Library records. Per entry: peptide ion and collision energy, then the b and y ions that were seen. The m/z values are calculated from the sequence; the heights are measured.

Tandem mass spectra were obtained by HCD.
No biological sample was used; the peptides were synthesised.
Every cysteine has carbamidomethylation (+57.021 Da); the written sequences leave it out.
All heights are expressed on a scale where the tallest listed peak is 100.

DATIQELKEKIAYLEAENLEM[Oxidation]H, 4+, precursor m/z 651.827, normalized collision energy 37
156.077:100.0 <y1>;187.071:25.4 <b2>;273.123:2.7 <y4 2+>;288.119:30.3 <b3>;303.112:22.4 <y2>;401.203:5.4 <b4>;432.155:18.8 <y3>;545.239:13.5 <y4>;658.304:4.2 <b6>;659.282:17.4 <y5>;
752.406:3.5 <b13 2+>;788.324:5.0 <y6>;859.361:4.7 <y7>;873.470:3.1 <b15 2+>;1028.526:3.6 <b9>

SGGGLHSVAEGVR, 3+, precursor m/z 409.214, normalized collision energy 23
145.061:21.9 <b2>;166.108:0.2 <y3 2+>;175.119:3.1 <y1>;202.082:2.1 <b3>;230.629:0.3 <y4 2+>;255.127:2.5 <b6 2+>;259.104:1.0 <b4>;266.148:1.4 <y5 2+>;274.187:0.6 <y2>;298.643:3.0 <b7 2+>;
315.682:0.2 <y6 2+>;331.209:9.7 <y3>;348.177:1.4 <b8 2+>;359.198:0.2 <y7 2+>;372.188:0.6 <b5>;383.696:1.1 <b9 2+>;427.728:13.5 <y8 2+>;448.217:0.5 <b10 2+>;460.251:9.0 <y4>;476.728:0.1 <b11 2+>;
484.270:2.7 <y9 2+>;509.247:2.3 <b6>;512.780:8.6 <y10 2+>;531.289:18.9 <y5>;541.291:95.5 <y11 2+>;569.802:100.0 <y12 2+>;596.279:1.5 <b7>;630.357:5.9 <y6>;695.347:1.7 <b8>;717.389:13.9 <y7>;
766.384:1.5 <b9>;854.448:3.0 <y8>;952.448:0.2 <b11>

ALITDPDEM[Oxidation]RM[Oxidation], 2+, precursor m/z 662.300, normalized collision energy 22
166.053:1.5 <y1>;185.128:28.2 <b2>;298.213:30.5 <b3>;322.154:1.8 <y2>;399.260:17.5 <b4>;405.660:14.0 <y6 2+>;463.173:4.2 <y7 2+>;469.190:2.9 <y3>;513.697:14.5 <y8 2+>;514.287:26.1 <b5>;
570.239:51.1 <y9 2+>;579.777:0.6 <b10 2+>;598.232:3.3 <y4>;626.781:3.9 <y10 2+>;713.259:2.8 <y5>;726.367:0.7 <b7>;810.312:100.0 <y6>;855.409:0.7 <b8>;925.339:40.1 <y7>;1002.445:0.8 <b9>;
1026.387:74.2 <y8>;1139.471:13.6 <y9>;1158.546:1.1 <b10>

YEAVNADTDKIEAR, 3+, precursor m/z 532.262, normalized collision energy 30
175.119:9.2 <y1>;246.156:14.2 <y2>;293.113:37.9 <b2>;364.150:13.0 <b3>;375.199:5.8 <y3>;416.730:5.4 <y7 2+>;474.243:4.1 <y8 2+>;488.283:6.4 <y4>;509.762:8.8 <y9 2+>;566.783:44.8 <y10 2+>;
616.318:25.2 <y11 2+>;651.836:100.0 <y12 2+>;716.357:35.4 <y13 2+>;832.452:8.1 <y7>;947.479:10.4 <y8>;1018.516:8.4 <y9>;1132.559:8.0 <y10>

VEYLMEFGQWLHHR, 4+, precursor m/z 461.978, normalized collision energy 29
175.119:34.7 <y1>;225.122:5.7 <y3 2+>;229.118:67.4 <b2>;281.664:3.4 <y4 2+>;312.178:48.8 <y2>;360.854:7.6 <y8 3+>;374.704:17.6 <y5 2+>;392.182:100.0 <b3>;438.733:9.1 <y6 2+>;449.237:65.2 <y3>;
467.244:97.4 <y7 2+>;485.243:1.6 <y11 3+>;505.266:36.7 <b4>;540.778:88.1 <y8 2+>;562.321:38.6 <y4>;605.299:32.3 <y9 2+>;636.306:7.1 <b5>;670.819:9.3 <y10 2+>;748.400:46.2 <y5>;765.349:3.8 <b6>;
876.459:4.7 <y6>;933.480:11.5 <y7>

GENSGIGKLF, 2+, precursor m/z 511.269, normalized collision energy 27
166.086:87.2 <y1>;187.071:67.8 <b2>;279.170:31.7 <y2>;289.189:0.7 <y5 2+>;301.114:22.6 <b3>;361.216:4.8 <y7 2+>;372.188:9.8 <b8 2+>;388.146:19.8 <b4>;407.265:12.4 <y3>;418.237:15.4 <y8 2+>;
428.730:2.6 <b9 2+>;445.168:9.8 <b5>;464.287:100.0 <y4>;482.759:1.1 <y9 2+>;558.252:16.6 <b6>;577.371:28.3 <y5>;615.273:4.5 <b7>;634.392:80.6 <y6>;721.424:46.8 <y7>;743.368:17.3 <b8>;
835.467:47.0 <y8>;856.452:52.8 <b9>

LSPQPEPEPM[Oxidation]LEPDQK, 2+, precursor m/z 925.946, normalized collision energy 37
147.113:5.2 <y1>;201.123:4.7 <b2>;275.171:23.4 <y2>;390.198:7.6 <y3>;426.235:4.7 <b4>;487.237:100.0 <y8 2+>;487.251:100.0 <y4>;600.284:7.7 <y10 2+>;616.294:9.2 <y5>;713.332:22.5 <y12 2+>;
729.378:6.3 <y6>;876.413:5.5 <y7>;973.466:37.9 <y8>;1199.561:25.7 <y10>;1425.657:19.0 <y12>

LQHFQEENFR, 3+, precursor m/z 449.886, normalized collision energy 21
175.119:14.1 <y1>;242.150:10.1 <b2>;322.187:22.4 <y2>;327.672:39.0 <b5 2+>;379.209:26.6 <b3>;392.193:35.1 <b6 2+>;436.230:100.0 <y3>;456.714:27.6 <b7 2+>;485.225:13.4 <y7 2+>;526.277:15.2 <b4>;
553.754:30.5 <y8 2+>;565.273:85.4 <y4>;617.784:66.0 <y9 2+>;654.336:19.2 <b5>;694.315:77.9 <y5>

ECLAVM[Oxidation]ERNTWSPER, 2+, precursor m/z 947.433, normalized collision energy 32
175.119:100.0 <y1>;290.081:57.3 <b2>;401.214:19.6 <y3>;403.165:16.7 <b3>;488.246:13.8 <y4>;523.262:61.7 <y8 2+>;587.784:14.1 <y9 2+>;882.911:57.8 <y14 2+>;889.416:38.1 <y7>